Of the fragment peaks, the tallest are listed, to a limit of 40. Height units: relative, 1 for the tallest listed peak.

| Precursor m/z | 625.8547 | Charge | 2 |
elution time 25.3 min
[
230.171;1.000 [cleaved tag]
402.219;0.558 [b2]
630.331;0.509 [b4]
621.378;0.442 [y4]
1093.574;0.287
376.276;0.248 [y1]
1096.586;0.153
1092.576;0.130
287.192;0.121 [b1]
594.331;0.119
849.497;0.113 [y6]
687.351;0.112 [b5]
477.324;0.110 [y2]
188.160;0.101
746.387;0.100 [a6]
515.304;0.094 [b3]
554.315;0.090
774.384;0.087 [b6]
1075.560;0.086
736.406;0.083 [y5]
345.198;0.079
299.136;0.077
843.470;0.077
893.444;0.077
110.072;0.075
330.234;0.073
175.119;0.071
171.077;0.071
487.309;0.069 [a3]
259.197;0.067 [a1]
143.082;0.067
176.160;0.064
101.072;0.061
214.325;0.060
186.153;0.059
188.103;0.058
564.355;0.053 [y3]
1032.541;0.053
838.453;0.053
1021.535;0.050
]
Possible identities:
1. [TMT6plex]-GDLDGSTK[TMT6plex] (confident)
Molecular formula: C47[13C]8H93N11[15N]2O19; Theoretical neutral mass: 1249.6920 Da; Precursor error: +2.3 ppm; Matched intensity: 64%; Cleavages seen: 7 of 7; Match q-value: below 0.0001; From protein: Fibulin-2 (Fbln2, P37889); Location: 422-429; Species: Mus musculus; Residues the ladder does not order: none

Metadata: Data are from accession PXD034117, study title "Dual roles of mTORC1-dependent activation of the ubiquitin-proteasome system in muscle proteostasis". The sample was sourced from Mus musculus. Recorded for this sample: material: skeletal muscle. Digest: trypsin. Instrument: Q Exactive HF.